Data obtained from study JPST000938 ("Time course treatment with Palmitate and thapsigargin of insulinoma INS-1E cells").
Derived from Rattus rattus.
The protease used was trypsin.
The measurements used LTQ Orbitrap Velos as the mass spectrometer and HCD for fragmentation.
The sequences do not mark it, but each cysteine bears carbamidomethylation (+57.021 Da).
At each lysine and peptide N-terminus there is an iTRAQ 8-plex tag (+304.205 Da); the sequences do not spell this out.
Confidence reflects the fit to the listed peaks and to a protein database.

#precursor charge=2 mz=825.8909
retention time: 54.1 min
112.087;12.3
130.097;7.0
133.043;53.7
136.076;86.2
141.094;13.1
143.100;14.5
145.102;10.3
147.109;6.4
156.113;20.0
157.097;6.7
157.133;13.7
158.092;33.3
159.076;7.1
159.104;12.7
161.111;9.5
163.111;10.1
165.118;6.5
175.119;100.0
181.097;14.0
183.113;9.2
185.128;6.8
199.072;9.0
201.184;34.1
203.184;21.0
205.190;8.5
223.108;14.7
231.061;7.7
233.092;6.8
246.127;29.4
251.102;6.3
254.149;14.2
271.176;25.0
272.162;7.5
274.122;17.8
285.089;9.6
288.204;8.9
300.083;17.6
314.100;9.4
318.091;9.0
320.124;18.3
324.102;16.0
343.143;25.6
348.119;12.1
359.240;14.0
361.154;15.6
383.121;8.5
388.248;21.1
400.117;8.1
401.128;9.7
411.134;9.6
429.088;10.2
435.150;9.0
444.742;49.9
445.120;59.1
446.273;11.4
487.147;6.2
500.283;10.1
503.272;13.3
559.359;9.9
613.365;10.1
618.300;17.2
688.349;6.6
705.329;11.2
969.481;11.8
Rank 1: M[+15.9949]DDSYCLSALR
ID confidence: 0.99
PTMs: oxidation on M1
Calculated mass: 1649.7696 Da
Share of listed intensity explained: 46%
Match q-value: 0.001
Source protein: Gse1 coiled-coil protein (Gse1, A0A8I6AG34)
Neutral mass: 1649.767 Da
Residues whose order the peaks leave open: M1-D3, S4-C6
Peak assignments:
y(1): 175.119
imm Y: 136.076
imm C(cam): 133.043
y(1)-NH3: 158.092
internal-CLS-H2O: 343.143
y(2)-NH3: 271.176
internal-DDS-H2O: 300.083
b(3)-CH4SO: 618.300
internal-CLS: 361.154
internal-LSA-H2O: 254.149
y(3): 359.240
b(2)-CH4SO: 503.272
imm R-NH3: 112.087
y(8): 969.481
y(4): 446.273
b(4)-CH4SO: 705.329
y(5): 559.359
internal-SYC: 411.134
internal-DDS: 318.091
y(2): 288.204
internal-LSA: 272.162